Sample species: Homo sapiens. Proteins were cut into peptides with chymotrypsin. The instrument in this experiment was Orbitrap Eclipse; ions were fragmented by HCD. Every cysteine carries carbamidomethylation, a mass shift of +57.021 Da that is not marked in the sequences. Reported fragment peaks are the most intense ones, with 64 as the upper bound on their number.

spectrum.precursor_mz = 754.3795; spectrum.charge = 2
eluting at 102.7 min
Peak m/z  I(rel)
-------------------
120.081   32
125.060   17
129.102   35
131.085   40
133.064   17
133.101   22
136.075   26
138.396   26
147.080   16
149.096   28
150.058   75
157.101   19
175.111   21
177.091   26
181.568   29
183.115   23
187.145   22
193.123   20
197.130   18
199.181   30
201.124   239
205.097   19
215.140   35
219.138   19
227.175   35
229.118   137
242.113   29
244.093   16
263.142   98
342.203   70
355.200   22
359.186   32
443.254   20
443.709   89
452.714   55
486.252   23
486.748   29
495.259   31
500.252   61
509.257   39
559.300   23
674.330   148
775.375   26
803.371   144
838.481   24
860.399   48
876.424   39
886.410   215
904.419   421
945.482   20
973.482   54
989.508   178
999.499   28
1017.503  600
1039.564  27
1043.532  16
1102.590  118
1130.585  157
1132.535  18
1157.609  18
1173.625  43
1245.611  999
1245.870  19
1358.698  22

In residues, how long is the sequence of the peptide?
The peptide has 13 residues.

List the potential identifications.
AMRLSDETLIDIM
P(correct): 0.99
Alternative assignments: none in contention

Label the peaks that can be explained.
150.058 y1, 187.145 internal-TL-CO, 197.130 internal-TL-H2O, 199.181 internal-LI-CO, 201.124 internal-LS, 215.140 internal-TL, 227.175 internal-LI, 229.118 internal-ID, 263.142 y2, 342.203 internal-LID, 359.186 b3, 443.709 b8-H2O²⁺, 452.714 b8²⁺, 500.252 b9-H2O²⁺, 509.257 b9²⁺, 559.300 b5, 674.330 b6, 775.375 a7, 803.371 b7, 876.424 a8, 886.410 b8-H2O, 904.419 b8, 989.508 a9, 999.499 b9-H2O, 1017.503 b9, 1102.590 a10, 1130.585 b10, 1245.611 b11, 1358.698 b12

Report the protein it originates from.
Hexokinase-1 (HK1, P19367), residues 28 to 40.

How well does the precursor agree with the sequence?
Theory gives m/z 754.3784; the error is then +1.5 ppm.

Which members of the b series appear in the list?
b3, b5, b6, b7, b8, b9, b10, b11 and b12.

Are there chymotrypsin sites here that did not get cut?
It contains 2, located after L4 and L9.